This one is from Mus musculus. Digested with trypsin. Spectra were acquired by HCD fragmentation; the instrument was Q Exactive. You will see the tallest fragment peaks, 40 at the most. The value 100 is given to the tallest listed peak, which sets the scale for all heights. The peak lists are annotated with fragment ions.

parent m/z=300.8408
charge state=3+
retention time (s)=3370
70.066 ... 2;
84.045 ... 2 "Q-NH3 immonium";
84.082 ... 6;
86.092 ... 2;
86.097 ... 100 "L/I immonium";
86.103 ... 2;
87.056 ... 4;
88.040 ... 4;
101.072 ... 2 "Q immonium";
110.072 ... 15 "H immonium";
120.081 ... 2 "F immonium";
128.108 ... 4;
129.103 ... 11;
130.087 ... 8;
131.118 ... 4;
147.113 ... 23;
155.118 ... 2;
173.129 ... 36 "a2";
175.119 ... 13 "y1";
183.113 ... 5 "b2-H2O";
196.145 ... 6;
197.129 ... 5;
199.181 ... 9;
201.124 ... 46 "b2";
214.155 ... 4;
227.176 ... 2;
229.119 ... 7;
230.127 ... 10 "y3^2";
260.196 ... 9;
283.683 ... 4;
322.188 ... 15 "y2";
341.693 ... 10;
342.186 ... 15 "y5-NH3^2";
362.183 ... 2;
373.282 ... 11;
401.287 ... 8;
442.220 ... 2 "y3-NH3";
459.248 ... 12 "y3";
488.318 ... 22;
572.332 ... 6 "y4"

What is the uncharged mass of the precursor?
That works out to 899.501 Da: (m/z − 1.00728) × 3.

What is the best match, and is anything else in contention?
1. SLQLHFR | 99%

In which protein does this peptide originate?
Integrin alpha-5 (Itga5, P11688), residues 937 to 943.

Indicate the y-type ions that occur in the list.
y1, y2, y3 and y4.

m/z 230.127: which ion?
Peak m/z 230.127 -> y3^2: the last 3 residues (HFR), charge 2+.